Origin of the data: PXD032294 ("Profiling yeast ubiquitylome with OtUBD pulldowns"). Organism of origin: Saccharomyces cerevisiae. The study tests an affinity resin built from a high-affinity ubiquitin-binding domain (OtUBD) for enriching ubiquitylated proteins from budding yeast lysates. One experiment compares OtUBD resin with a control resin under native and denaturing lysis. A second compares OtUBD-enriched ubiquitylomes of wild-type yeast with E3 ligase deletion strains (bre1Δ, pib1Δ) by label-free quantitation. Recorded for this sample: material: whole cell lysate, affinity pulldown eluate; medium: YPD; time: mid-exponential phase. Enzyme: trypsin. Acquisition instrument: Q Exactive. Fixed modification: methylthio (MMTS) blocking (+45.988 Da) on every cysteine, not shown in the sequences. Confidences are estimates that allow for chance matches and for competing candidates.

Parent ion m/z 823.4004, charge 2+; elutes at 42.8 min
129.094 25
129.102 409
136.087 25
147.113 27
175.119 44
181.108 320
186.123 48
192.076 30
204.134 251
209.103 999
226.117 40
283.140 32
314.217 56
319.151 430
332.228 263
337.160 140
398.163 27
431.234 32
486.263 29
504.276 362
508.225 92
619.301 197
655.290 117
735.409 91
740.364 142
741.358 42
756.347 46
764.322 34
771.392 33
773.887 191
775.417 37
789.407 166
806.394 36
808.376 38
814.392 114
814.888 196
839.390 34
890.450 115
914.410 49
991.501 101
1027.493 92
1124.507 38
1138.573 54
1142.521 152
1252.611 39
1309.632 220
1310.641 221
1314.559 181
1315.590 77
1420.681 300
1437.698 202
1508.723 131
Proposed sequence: HAQGNFTTGIDGDKGK, 99%
Modifications: none
Chemical formula: C69H108N22O25
Error: +0.4 ppm
Matched intensity: 86%
Bond coverage: 14 of 15
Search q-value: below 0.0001
Protein: T-complex protein 1 subunit gamma (CCT3, P39077)
Position in protein: 475-490
Organism: Saccharomyces cerevisiae
Measured neutral mass: 1644.786 Da
Peak annotations: b(2)+ 209.103, b(3)-H2O+ 319.151, y(1)-H2O+ 129.102, y(5)+ 504.276, a(2)+ 181.108, y(14)-NH3+ 1420.681, y(3)+ 332.228, y(2)+ 204.134, y(13)+ iso1 1310.641, y(13)+ 1309.632, y(14)+ 1437.698, y(6)+ 619.301, precursor-NH3++ 814.888, b(13)+ 1314.559, y(8)+ 789.407, b(11)+ 1142.521, b(3)+ 337.160, y(15)+ 1508.723, b(6)+ 655.290, y(9)+ 890.450, precursor-H2O++ 814.392, y(10)+ 991.501, b(5)+ 508.225, b(10)+ 1027.493, y(3)-H2O+ 314.217, y(11)+ 1138.573, b(9)+ 914.410, y(2)-H2O+ 186.123, b(7)+ 756.347, y(12)+ 1252.611, b(11)-H2O+ 1124.507, y(8)-H2O+ 771.392, y(5)-H2O+ 486.263, y(1)+ 147.113